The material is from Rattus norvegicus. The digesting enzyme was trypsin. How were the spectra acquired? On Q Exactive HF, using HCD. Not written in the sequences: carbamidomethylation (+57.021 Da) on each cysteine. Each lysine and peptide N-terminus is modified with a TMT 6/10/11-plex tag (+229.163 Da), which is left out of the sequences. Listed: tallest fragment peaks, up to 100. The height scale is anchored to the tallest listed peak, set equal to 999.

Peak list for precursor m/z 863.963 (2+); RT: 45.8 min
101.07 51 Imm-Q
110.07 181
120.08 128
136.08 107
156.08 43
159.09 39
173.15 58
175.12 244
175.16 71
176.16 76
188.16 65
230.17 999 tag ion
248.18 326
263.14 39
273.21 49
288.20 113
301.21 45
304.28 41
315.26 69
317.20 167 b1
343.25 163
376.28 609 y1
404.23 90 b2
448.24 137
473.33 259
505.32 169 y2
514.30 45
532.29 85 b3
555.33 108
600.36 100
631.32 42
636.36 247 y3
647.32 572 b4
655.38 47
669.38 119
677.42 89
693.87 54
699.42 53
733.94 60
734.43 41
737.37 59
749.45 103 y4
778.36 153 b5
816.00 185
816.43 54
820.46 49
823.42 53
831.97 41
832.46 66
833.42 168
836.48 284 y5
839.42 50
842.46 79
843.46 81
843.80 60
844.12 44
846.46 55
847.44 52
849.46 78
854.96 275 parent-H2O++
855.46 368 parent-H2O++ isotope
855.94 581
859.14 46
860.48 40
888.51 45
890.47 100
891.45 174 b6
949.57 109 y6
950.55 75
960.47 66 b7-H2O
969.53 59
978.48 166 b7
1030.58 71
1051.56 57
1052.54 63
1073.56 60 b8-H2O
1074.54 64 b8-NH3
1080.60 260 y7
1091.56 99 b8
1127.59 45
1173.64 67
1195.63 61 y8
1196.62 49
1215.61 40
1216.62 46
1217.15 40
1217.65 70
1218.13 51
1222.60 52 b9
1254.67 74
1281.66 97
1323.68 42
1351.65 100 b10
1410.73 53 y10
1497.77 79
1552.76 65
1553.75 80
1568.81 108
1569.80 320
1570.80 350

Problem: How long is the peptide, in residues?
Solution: The peptide is 11 residues long.

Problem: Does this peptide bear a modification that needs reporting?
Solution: No, none to report.

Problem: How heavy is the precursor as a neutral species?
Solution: By the relation M = (m/z − 1.00728) × 2, M is 1725.911 Da.

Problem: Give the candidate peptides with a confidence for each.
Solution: SSQDMLSIMEK
Posterior probability: 0.99
Alternative assignments: none close

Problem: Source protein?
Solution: Plasma protease C1 inhibitor (Serping1, Q6P734), residues 409 to 419.

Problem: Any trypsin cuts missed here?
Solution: No, none.

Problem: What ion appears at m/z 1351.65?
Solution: m/z 1351.65 is identified as b10, representing the first 10 residues (SSQDMLSIME), charge 1+.